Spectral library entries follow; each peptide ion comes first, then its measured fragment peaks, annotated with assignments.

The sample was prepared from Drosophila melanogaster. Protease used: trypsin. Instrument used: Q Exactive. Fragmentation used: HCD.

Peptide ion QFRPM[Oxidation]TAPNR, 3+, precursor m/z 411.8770
101.071 ... 18 <a1+>
102.055 ... 8
110.071 ... 37
112.087 ... 14 <immonium R-NH3>
115.087 ... 15
116.071 ... 6
120.081 ... 13 <immonium F>
120.187 ... 5
127.087 ... 9
128.070 ... 7
129.102 ... 36
130.086 ... 12
136.076 ... 20
143.082 ... 7
147.113 ... 12
158.093 ... 8 <y1-NH3+>
159.112 ... 9
166.061 ... 5
175.119 ... 54 <y1+>
187.144 ... 5
193.611 ... 11 <y3++>
201.123 ... 12
212.103 ... 7 <int PN>
229.129 ... 6 <y4++>
230.129 ... 7
231.113 ... 7
235.118 ... 6
272.138 ... 5 <y2-NH3+>
272.171 ... 7
284.155 ... 5
289.162 ... 5 <y2+>
312.176 ... 8
325.673 ... 9
327.077 ... 5
334.679 ... 11
339.670 ... 6
352.159 ... 5
357.674 ... 8
361.192 ... 7
369.188 ... 18 <y3-NH3+>
370.881 ... 5
371.671 ... 7
383.701 ... 5
384.540 ... 40
386.214 ... 100 <y3+>
401.702 ... 6
405.873 ... 23 <precursor-H2O+++>
415.209 ... 43 <b3-NH3+>
448.249 ... 5
457.252 ... 16 <y4+>
479.746 ... 6 <y8++>
480.737 ... 5
480.799 ... 5
498.275 ... 5
521.284 ... 14 <y9-CH4SO++>
529.287 ... 7 <b4+>
553.281 ... 7 <y9++>
558.300 ... 10 <y5+>
576.797 ... 11
613.306 ... 6
659.297 ... 9 <b5-NH3+>
732.343 ... 8
742.333 ... 8
760.343 ... 7 <b6-NH3+>
Reliability: 0.99

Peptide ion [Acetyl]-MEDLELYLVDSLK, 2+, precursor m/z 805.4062
101.071 ... 9
102.055 ... 36 <immonium E>
104.053 ... 19 <immonium M>
110.072 ... 15
120.081 ... 100
129.102 ... 25 <y1-H2O+>
130.065 ... 19
130.086 ... 17 <y1-NH3+>
136.076 ... 60 <immonium Y>
143.082 ... 8
146.063 ... 39 <a1+>
147.113 ... 39 <y1+>
159.092 ... 58
169.097 ... 8
169.133 ... 8
173.129 ... 15 <int SL-CO>
174.058 ... 55 <b1+>
175.120 ... 12
187.107 ... 28 <int VD-CO>
199.071 ... 9
199.108 ... 8
201.123 ... 24 <int SL>
215.102 ... 27 <int VD>
215.137 ... 12 <int LE-CO>
217.081 ... 12 <int ED-CO>
227.066 ... 24 <int ED-H2O>
227.102 ... 10
229.118 ... 10 <int DL>
233.166 ... 11
243.133 ... 21 <int LE>
245.077 ... 86 <int ED>
249.160 ... 11 <int LY-CO>
260.197 ... 10 <y2+>
261.159 ... 8
277.154 ... 18 <int LY>
288.290 ... 16
303.100 ... 22 <b2+>
312.156 ... 8
342.129 ... 11
347.228 ... 29 <y3+>
358.162 ... 22 <int EDL>
362.170 ... 16
406.196 ... 10 <int ELY>
418.127 ... 73 <b3+>
462.255 ... 48 <y4+>
469.193 ... 10
487.200 ... 8 <int EDLE>
503.215 ... 15 <a4+>
531.211 ... 37 <b4+>
561.323 ... 36 <y5+>
660.253 ... 30 <b5+>
674.409 ... 33 <y6+>
717.318 ... 15
721.355 ... 15
830.403 ... 11
837.471 ... 49 <y7+>
950.554 ... 40 <y8+>
977.477 ... 11
1078.506 ... 10
1079.600 ... 36 <y9+>
1135.541 ... 41
1192.698 ... 10
1248.609 ... 8
1249.614 ... 10
Reliability: 0.99

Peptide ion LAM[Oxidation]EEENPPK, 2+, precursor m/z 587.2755
101.071 ... 30
102.055 ... 24 <immonium E>
110.071 ... 82
112.087 ... 15
115.087 ... 13
116.071 ... 12
120.081 ... 16
120.127 ... 21
120.149 ... 12
120.162 ... 12
120.180 ... 13
120.197 ... 15
120.225 ... 17
126.055 ... 12
129.102 ... 92 <y1-H2O+>
130.086 ... 17 <y1-NH3+>
136.076 ... 34
138.055 ... 37
141.065 ... 20
143.081 ... 52
147.113 ... 41 <y1+>
155.081 ... 19
157.133 ... 53 <a2+>
173.093 ... 12
175.119 ... 68
185.128 ... 43 <b2+>
185.165 ... 19
186.087 ... 18
186.124 ... 11
195.076 ... 12
219.079 ... 14
226.155 ... 18 <y2-H2O+>
228.134 ... 16
244.165 ... 42 <y2+>
253.118 ... 26
267.145 ... 17
284.171 ... 13
285.155 ... 17
316.646 ... 14
317.193 ... 13
327.201 ... 19
341.218 ... 100 <y3+>
388.892 ... 22
417.217 ... 23
455.261 ... 14 <y4+>
463.212 ... 28
480.631 ... 29
480.856 ... 14
480.925 ... 21
480.991 ... 13
495.215 ... 14 <y8++>
542.314 ... 17
578.282 ... 13
578.779 ... 14
602.300 ... 19
605.253 ... 11
673.330 ... 17
713.340 ... 27 <y6+>
732.360 ... 17
749.365 ... 24
752.683 ... 11
784.368 ... 12
842.388 ... 49 <y7+>
925.424 ... 24 <y8-CH4SO+>
Reliability: 0.99

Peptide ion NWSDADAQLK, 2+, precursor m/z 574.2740
101.071 ... 11 <immonium Q>
102.055 ... 6
110.072 ... 22
115.087 ... 4
120.081 ... 20
128.071 ... 6
129.102 ... 35 <y1-H2O+>
130.065 ... 41
130.086 ... 16 <y1-NH3+>
132.081 ... 9
136.076 ... 20
142.061 ... 20
143.082 ... 7
147.113 ... 29 <y1+>
159.091 ... 53 <immonium W>
169.076 ... 15
170.060 ... 7
173.092 ... 4
175.119 ... 11
185.092 ... 5
187.071 ... 6 <int DA>
187.087 ... 7
187.144 ... 4
197.104 ... 6
199.086 ... 5
199.180 ... 4
200.103 ... 8 <int AQ>
203.067 ... 4 <int SD>
207.112 ... 4
212.103 ... 5
230.113 ... 4
239.083 ... 10
256.108 ... 25
258.144 ... 5
260.197 ... 17 <y2+>
267.076 ... 4
273.134 ... 100 <a2+>
283.119 ... 7 <b2-H2O+>
284.102 ... 24 <b2-NH3+>
301.129 ... 20 <b2+>
302.099 ... 6 <int DAD>
315.130 ... 6 <int DAQ>
370.243 ... 6 <y3-H2O+>
371.120 ... 4
371.228 ... 8 <y3-NH3+>
373.135 ... 6 <int DADA>
388.255 ... 9 <y3+>
389.129 ... 11 <int SDAD>
402.715 ... 4
438.272 ... 6
442.158 ... 5
459.292 ... 23 <y4+>
460.167 ... 12
477.191 ... 5
557.238 ... 4
588.226 ... 9
645.355 ... 19 <y6+>
701.306 ... 5
733.361 ... 4
760.383 ... 23 <y7+>
804.428 ... 7
847.415 ... 73 <y8+>
953.495 ... 4
1043.481 ... 7
Reliability: 0.99

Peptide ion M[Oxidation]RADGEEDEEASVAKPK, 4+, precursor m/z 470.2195
101.060 ... 10
101.071 ... 10
102.055 ... 100 <immonium E>
110.072 ... 67
111.044 ... 18
112.087 ... 9 <immonium R-NH3>
115.087 ... 8
116.071 ... 7
120.133 ... 10
120.176 ... 9
125.071 ... 7
129.055 ... 23
129.065 ... 8
129.102 ... 99 <y1-H2O+>
130.050 ... 13
130.086 ... 19 <y1-NH3+>
136.076 ... 23
143.082 ... 20
147.065 ... 28
147.112 ... 36 <y1+>
155.081 ... 9
159.076 ... 10
159.113 ... 24
171.076 ... 9
173.128 ... 9
175.119 ... 16
181.061 ... 14
187.071 ... 11
187.108 ... 13
187.144 ... 8
199.071 ... 8
200.140 ... 21
201.123 ... 8
217.081 ... 21
226.119 ... 8
226.155 ... 11 <y2-H2O+>
227.066 ... 13
241.082 ... 16
242.119 ... 7
244.165 ... 62 <y2+>
245.077 ... 21
258.143 ... 9 <int ASV>
259.091 ... 8
324.641 ... 10
356.107 ... 7 <int EED-H2O>
372.259 ... 14 <y3+>
374.119 ... 11 <int EED>
406.240 ... 8 <y8-H2O++>
426.207 ... 14 <b4-CH4SO+>
443.297 ... 40 <y4+>
464.562 ... 12
480.572 ... 11
483.229 ... 19 <b5-CH4SO+>
490.207 ... 17 <b4+>
537.274 ... 9 <y10++>
542.368 ... 15 <y5+>
547.229 ... 33 <b5+>
592.792 ... 8 <y11-H2O++>
612.273 ... 18 <b6-CH4SO+>
629.399 ... 30 <y6+>
670.320 ... 8
676.270 ... 30 <b6+>
700.438 ... 18 <y7+>
829.469 ... 10 <y8+>
Reliability: 0.99